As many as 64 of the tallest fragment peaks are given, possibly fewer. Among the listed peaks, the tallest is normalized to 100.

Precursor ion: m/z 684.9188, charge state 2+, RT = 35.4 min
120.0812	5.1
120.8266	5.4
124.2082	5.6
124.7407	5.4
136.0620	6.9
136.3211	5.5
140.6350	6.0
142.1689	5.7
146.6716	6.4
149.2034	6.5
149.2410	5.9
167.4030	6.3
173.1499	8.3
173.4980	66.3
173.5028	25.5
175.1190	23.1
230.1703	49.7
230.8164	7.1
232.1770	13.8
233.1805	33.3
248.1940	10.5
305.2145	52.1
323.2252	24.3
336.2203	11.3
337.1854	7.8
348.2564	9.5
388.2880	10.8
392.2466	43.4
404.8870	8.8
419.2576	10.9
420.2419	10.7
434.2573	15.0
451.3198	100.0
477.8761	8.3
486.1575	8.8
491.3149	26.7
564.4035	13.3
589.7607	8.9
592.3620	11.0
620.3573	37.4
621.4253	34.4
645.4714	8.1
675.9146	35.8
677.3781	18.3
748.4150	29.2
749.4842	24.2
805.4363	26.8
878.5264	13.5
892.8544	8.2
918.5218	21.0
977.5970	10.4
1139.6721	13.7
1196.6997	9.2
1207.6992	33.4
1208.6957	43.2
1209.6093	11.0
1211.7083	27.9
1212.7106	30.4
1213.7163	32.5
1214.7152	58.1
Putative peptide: (+304.21)-SVEGAGLK(+304.21), 99%
Modified residues: a TMTpro tag on the N-terminus and a TMTpro tag on K8
Calculated mass: 1367.8270 Da
Bonds covered: 7 of 7
Protein: Family with sequence similarity 171, member A2 (Fam171a2, D3ZT47)
Observed mass: 1367.823 Da
Stretches of unproven order: none
Fragment matches: y1 451.3198, intact tag 305.2145, b1 392.2466, b3 620.3573, precursor-H2O++ 675.9146, y3 621.4253, b5 748.4150, b6 805.4363, b2 491.3149, y5 749.4842, b7 918.5218, b4 677.3781, y6 878.5264, y2 564.4035, a3 592.3620, y7 977.5970

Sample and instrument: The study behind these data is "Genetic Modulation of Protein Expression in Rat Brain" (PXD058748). Organism: Rattus norvegicus. Conditions of this sample: material: whole brain. enzyme=trypsin. Note that the data were acquired on Orbitrap Fusion with HCD fragmentation.